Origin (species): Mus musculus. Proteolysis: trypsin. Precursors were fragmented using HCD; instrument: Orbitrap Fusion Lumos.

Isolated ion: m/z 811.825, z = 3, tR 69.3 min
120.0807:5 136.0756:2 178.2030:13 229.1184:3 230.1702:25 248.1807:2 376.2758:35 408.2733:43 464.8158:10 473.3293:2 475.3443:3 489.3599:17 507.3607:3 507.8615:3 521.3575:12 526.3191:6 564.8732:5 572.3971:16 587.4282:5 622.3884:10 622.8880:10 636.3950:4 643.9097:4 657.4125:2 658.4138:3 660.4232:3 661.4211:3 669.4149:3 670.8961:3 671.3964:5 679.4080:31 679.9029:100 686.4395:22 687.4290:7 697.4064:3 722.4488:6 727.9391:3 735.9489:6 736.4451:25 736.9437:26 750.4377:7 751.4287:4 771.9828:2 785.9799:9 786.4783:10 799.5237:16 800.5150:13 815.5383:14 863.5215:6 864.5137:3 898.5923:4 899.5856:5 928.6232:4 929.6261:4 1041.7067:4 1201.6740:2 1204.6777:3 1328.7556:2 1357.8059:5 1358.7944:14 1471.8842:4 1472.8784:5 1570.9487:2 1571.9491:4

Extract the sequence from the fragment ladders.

The neutral mass is 2432.453 Da for the 3+ precursor at m/z 811.825.

We read the y series from the C-terminus, starting from water plus a proton (19.018):
y1 376.2758: +357.2580 = K(+229.16)
y2 489.3599: +113.0841 = L/I
y3 636.3950: +147.0351 = M(+15.99)
y4 750.4377: +114.0427 = N
y5 863.5215: +113.0838 = L/I
The last y ion falls 1569.94 short of MH+, which corresponds to residues left unassigned

b ions in order from the N-terminus, measured from a proton (1.007):
b1 587.4282: +586.4209 = K(+229.16) with the terminal +229.16
b3 815.5383: +228.1101 = a mass that would fit D + L/I, or E + V, or M + P
b4 928.6232: +113.0849 = L/I
b5 1041.7067: +113.0835 = L/I
b ion 1358.7944: +317.0877 = residues left unassigned
b ion 1471.8842: +113.0898 = L/I
b ion 1570.9487: +99.0645 = V

Result: (+229.16)-K(+229.16)[228.1101]LL[317.0877]LVLNM(+15.99)LK(+229.16), incomplete where a mass is shown. L = Leu or Ile.

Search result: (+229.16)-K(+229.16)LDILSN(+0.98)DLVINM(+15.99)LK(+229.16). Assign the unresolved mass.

228.1101 Da is LD, whose residues add up to 228.111.
317.0877 Da is SN(+0.98)D, whose residues add up to 317.086.
Total: 2432.453 Da calculated, 2432.453 Da from the precursor.

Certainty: very high, 99%
Annotated peaks: {"y1": 376.28, "y2": 489.36, "y3": 636.40, "y4": 750.44, "y5": 863.52, "b1": 587.43, "b3": 815.54, "b3++": 408.27, "b4": 928.62, "b4++": 464.82, "b5": 1041.71, "b5++": 521.36, "b6++": 564.87, "b7++": 622.39, "b8": 1358.79, "b8++": 679.90, "b9": 1471.88, "b9++": 736.45, "b10": 1570.95, "b10++": 785.98, "y3-CH4SO": 572.40, "y4-CH4SO": 686.44, "y5-CH4SO": 799.52, "y6-CH4SO": 898.59, "y10-CH4SO": 1328.76, "b8-H2O++": 670.90, "internal LD": 229.12, "intact tag": 230.17, "b7++ isotope": 622.89, "b8-H2O++ isotope": 671.40, "b9++ isotope": 736.94, "b10++ isotope": 786.48, "b4 isotope": 929.63, "b9 isotope": 1472.88, "b10 isotope": 1571.95}